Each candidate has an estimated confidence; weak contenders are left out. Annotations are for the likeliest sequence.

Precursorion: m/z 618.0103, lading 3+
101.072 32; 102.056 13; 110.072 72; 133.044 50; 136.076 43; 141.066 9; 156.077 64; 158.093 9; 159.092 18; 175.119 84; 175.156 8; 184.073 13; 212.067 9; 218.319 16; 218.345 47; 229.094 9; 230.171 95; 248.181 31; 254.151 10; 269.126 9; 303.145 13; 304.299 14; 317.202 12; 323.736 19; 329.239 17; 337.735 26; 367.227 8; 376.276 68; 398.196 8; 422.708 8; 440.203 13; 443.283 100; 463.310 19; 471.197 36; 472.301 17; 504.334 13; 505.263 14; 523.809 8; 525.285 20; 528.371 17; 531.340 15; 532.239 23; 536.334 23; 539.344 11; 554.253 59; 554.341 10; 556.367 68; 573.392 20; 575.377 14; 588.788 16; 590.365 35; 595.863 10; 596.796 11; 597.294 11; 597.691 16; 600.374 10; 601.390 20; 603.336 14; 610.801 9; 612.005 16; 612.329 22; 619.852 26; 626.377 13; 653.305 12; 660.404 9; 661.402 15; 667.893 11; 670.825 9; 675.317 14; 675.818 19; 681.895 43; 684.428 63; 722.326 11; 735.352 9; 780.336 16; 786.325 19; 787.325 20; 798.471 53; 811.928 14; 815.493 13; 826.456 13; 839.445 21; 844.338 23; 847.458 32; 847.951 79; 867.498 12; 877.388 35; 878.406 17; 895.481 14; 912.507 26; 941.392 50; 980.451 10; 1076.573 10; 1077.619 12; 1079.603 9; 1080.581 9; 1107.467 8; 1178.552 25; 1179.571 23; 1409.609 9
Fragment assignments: 175.119 [y1 +R] | 980.451 [y7] | 1178.552 [y9 +PT] | 317.202 [b1 +(+229.16)-S] | 337.735 [b2^2 +K(+229.16)] | 472.301 [b5^2 +PTA] | 536.334 [b6^2 +Q] | 681.895 [b8^2 +YQ] | 839.445 [b10^2 +WE] | 158.093 [y1-17] | 612.005 [p-18^3] | 612.329 [p-17^3] | 101.072 [Imm-Q] | 102.056 [Imm-E] | 136.076 [Imm-Y] | 159.092 [Imm-W] | 230.171 [whole tag]
Sequence: (+229.16)-SK(+229.16)PTAQYQWER (probable, 95%)
Calculated monoisotopic mass: 1851.0045 Da
Precursor mass error: +2.5 ppm
Share of listed intensity explained: 22%
Protein's organism: Rattus norvegicus
Precursor neutral mass: 1851.009 Da

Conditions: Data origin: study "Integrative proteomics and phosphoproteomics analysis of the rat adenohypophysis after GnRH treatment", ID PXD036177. In terms of species, the sample is from Rattus norvegicus. Sample conditions: material: adenohypophysis; multiplexed conditions: negative control and GnRH (gonadorelin) treated. Peptides were generated by digestion with trypsin. Acquisition details: instrument Q Exactive HF, fragmentation HCD.